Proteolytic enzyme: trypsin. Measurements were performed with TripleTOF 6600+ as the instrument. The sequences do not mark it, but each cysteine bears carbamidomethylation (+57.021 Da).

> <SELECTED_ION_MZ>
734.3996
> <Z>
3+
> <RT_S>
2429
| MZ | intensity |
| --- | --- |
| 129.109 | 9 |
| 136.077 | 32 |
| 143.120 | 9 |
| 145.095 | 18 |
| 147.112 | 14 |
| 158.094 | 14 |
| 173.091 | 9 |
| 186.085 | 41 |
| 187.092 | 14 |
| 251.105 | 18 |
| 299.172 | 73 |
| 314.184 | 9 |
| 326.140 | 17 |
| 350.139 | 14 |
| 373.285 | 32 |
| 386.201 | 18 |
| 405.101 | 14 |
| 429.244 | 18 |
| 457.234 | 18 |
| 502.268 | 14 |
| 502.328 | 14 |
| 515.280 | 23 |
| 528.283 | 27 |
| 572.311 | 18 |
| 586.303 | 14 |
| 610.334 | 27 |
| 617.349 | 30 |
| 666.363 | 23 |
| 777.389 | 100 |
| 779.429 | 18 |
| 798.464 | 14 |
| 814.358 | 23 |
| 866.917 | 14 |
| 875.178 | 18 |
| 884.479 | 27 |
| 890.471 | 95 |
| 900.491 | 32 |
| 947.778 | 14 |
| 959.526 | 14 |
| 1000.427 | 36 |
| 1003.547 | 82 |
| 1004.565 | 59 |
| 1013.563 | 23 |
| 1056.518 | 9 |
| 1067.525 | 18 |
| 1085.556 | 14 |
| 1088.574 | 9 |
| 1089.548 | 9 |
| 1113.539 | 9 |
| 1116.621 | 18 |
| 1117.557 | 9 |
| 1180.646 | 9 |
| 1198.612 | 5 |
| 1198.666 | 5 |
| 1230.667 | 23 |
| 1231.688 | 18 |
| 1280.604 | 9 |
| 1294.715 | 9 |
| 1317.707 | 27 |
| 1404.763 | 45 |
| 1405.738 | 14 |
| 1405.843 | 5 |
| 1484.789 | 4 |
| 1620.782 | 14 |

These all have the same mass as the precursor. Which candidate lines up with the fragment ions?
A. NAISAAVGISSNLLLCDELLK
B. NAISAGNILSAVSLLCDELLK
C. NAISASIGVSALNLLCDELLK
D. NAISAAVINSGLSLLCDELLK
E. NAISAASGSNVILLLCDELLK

A, NAISAAVGISSNLLLCDELLK.

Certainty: 99%
Matched peaks: 777.39: y6, 890.47: y7, 1003.55: y8, 299.17: b3, 1404.76: y12, 186.09: b2, 373.29: y3, 617.35: y5, 1317.71: y11, 528.28: b6, 884.48: b10, 1230.67: y10, 666.36: b8-H2O, 386.20: b4, 429.24: a5, 457.23: b5, 779.43: b9-H2O, 1116.62: y9, 147.11: y1, 158.09: a2, 502.33: y4, 1085.56: b12, 1180.65: b13-H2O, 1294.72: b14-NH3, 1198.67: b13